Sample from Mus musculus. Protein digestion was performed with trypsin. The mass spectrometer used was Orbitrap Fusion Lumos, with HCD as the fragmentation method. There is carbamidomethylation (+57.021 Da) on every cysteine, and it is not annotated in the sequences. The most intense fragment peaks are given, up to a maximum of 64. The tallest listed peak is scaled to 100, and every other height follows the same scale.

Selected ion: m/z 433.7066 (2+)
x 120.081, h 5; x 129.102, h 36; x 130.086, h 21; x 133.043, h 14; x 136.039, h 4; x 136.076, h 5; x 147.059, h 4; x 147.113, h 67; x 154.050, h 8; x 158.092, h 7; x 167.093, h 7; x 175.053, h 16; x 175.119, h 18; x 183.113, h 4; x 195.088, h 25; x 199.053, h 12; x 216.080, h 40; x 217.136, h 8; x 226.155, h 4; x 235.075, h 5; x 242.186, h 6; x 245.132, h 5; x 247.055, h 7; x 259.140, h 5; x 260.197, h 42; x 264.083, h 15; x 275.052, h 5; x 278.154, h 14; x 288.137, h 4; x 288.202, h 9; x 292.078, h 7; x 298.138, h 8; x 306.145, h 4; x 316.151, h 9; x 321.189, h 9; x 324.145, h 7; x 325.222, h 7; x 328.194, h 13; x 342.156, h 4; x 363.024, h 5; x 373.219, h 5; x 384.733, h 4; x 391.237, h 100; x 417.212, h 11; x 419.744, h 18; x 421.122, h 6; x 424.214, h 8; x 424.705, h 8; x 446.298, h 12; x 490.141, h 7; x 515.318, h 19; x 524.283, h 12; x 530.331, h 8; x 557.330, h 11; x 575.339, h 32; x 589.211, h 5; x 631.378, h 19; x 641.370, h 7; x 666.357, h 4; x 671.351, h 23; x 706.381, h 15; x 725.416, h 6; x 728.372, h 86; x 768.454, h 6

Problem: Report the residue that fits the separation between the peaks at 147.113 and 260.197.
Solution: They sit 113.084 apart, and that matches leucine or isoleucine (L/I) (residue mass 113.084).

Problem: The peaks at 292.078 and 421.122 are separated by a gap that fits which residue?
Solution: Here the gap is 129.044, a match for glutamate (E) with its residue mass of 129.043.

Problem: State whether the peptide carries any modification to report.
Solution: Negative.

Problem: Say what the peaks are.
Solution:
147.113 y1+ +K
260.197 y2+ +I
446.298 y4+ +SV
575.339 y5+ +E
706.381 y6+ +M
292.078 b2+ +CM
421.122 b3+ +E
129.102 y1-H2O+
130.086 y1-NH3+
242.186 y2-H2O+
557.330 y5-H2O+
490.141 b4-H2O+
589.211 b5-H2O+
133.043 a1+
264.083 a2+
424.705 prec-H2O++
298.138 internal ESV-H2O
316.151 internal ESV

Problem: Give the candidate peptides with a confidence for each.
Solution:
1. CMESVIK | secure, 99%

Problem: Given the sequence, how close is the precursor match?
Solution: Calculated m/z: 433.7092; error: -5.9 ppm.

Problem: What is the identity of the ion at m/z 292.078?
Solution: What appears at m/z 292.078 is b2+, namely the first 2 residues (CM), charge 1+.